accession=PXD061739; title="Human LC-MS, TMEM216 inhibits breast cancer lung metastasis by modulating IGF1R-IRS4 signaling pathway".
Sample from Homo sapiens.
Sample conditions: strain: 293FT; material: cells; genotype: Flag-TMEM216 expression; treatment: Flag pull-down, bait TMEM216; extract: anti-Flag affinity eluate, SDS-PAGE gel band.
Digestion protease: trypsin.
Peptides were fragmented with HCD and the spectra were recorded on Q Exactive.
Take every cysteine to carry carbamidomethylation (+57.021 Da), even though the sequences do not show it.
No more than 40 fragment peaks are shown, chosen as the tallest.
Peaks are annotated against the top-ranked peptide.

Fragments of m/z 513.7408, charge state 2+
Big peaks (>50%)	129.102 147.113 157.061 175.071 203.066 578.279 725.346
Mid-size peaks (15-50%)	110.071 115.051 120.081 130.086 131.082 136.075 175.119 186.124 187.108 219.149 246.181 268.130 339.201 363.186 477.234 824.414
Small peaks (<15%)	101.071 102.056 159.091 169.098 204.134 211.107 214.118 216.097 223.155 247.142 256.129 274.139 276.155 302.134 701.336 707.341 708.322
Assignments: 147.113 is y1+ +K, 276.155 is y2+ +E, 363.186 is y3+ +S, 477.234 is y4+ +N, 578.279 is y5+ +T, 725.346 is y6+ +F, 824.414 is y7+ +V, 203.066 is b2+ +SD, 302.134 is b3+ +V, 129.102 is y1-H2O+, 130.086 is y1-NH3+, 707.341 is y6-H2O+, 708.322 is y6-NH3+, 175.071 is a2+, 274.139 is a3+, 216.097 is TN internal, 219.149 is VF-CO internal, 247.142 is VF internal, 102.056 is imm E, 120.081 is imm F
Suggested sequence: SDVFTNSEK
Conf.: 99%
Elemental formula: C43H67N11O18; Monoisotopic mass: 1025.4666 Da; Precursor error: +0.5 ppm; Cleavages seen: 7 of 8; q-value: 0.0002; Organism: Homo sapiens